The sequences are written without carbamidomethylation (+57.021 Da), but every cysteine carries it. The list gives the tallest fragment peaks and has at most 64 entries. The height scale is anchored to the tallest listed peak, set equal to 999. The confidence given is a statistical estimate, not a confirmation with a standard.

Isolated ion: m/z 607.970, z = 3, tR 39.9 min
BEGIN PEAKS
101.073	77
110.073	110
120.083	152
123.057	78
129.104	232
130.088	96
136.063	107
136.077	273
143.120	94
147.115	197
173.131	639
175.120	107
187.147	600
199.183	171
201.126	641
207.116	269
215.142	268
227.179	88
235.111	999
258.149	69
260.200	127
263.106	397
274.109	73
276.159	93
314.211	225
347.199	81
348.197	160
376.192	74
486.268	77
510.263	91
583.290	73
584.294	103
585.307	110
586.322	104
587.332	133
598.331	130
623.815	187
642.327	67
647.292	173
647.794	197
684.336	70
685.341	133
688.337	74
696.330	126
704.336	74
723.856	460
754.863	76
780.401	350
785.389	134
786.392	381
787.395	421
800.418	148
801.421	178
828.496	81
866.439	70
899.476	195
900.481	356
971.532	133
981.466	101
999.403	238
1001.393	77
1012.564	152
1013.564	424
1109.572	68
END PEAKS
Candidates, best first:
- DFIAEHKDGLGEYAEK (99%)
Modified residues: none
Formula: C81H120N20O28
Monoisotopic mass: 1820.8581 Da
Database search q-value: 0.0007
Taxon: Brochothrix thermosphacta
Order not shown by the fragments: D1-F2, G9-L10, G11-E12
Annotation:
BEGIN PEAKS
101.073	77 n/a
110.073	110 imm. H
120.083	152 imm. F
123.057	78 n/a
129.104	232 y1-H2O
130.088	96 y1-NH3
136.063	107 n/a
136.077	273 imm. Y
143.120	94 n/a
147.115	197 y1
173.131	639 n/a
175.120	107 n/a
187.147	600 n/a
199.183	171 n/a
201.126	641 n/a
207.116	269 n/a
215.142	268 n/a
227.179	88 n/a
235.111	999 a2
258.149	69 y2-H2O
260.200	127 n/a
263.106	397 b2
274.109	73 n/a
276.159	93 y2
314.211	225 n/a
347.199	81 y3
348.197	160 a3
376.192	74 b3
486.268	77 n/a
510.263	91 y4
583.290	73 b11-H2O^2+
584.294	103 n/a
585.307	110 n/a
586.322	104 n/a
587.332	133 n/a
598.331	130 n/a
623.815	187 y11^2+
642.327	67 n/a
647.292	173 n/a
647.794	197 n/a
684.336	70 n/a
685.341	133 n/a
688.337	74 y12^2+
696.330	126 y6
704.336	74 n/a
723.856	460 y13^2+
754.863	76 n/a
780.401	350 y14^2+
785.389	134 n/a
786.392	381 n/a
787.395	421 n/a
800.418	148 n/a
801.421	178 n/a
828.496	81 n/a
866.439	70 y8
899.476	195 n/a
900.481	356 n/a
971.532	133 n/a
981.466	101 y9
999.403	238 n/a
1001.393	77 n/a
1012.564	152 n/a
1013.564	424 n/a
1109.572	68 y10
END PEAKS

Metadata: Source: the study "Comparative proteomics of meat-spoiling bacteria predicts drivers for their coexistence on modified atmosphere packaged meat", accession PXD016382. Recorded for this sample: material: bacterial cells; medium: meat simulation medium; time: exponential growth phase. The protease here was trypsin. The spectra come from Q Exactive HF-X, and fragmentation was by HCD.